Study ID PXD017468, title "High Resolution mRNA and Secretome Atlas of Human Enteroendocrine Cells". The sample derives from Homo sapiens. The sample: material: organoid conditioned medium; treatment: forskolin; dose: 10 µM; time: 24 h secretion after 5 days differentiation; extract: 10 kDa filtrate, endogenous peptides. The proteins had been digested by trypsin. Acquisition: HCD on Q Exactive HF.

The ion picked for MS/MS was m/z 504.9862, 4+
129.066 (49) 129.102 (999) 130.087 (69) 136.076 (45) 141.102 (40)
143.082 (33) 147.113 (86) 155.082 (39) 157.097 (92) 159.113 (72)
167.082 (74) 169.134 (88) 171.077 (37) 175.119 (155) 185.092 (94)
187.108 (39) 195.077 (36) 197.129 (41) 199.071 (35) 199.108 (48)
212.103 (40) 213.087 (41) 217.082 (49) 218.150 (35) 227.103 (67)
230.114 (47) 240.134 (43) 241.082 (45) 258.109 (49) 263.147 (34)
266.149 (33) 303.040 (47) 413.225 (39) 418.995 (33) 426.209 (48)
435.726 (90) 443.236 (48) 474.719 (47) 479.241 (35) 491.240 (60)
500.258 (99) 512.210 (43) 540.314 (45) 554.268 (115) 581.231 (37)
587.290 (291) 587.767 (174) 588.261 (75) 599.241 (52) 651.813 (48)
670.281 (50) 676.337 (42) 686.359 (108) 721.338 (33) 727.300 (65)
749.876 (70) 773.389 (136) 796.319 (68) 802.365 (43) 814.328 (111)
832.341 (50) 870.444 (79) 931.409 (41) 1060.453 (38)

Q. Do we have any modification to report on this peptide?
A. No reportable modification.

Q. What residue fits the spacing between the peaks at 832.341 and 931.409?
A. For a gap of 99.068, the match is valine (V), with residue mass 99.068.

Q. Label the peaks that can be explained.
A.
| m/z | ion |
|---|---|
| 175.12 | y1 |
| 413.23 | y3 |
| 500.26 | y4 |
| 587.29 | y5 |
| 686.36 | y6 |
| 773.39 | y7 |
| 870.44 | y8 |
| 435.73 | y8++ |
| 479.24 | y9++ |
| 832.34 | b8 |
| 931.41 | b9 |
| 1060.45 | b10 |
| 241.08 | b2-H2O |
| 512.21 | b4-H2O |
| 599.24 | b5-H2O |
| 670.28 | b6-H2O |
| 727.30 | b7-H2O |
| 814.33 | b8-H2O |

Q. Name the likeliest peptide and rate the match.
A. EEDRSAGSVESPSVSSTHR (near certain)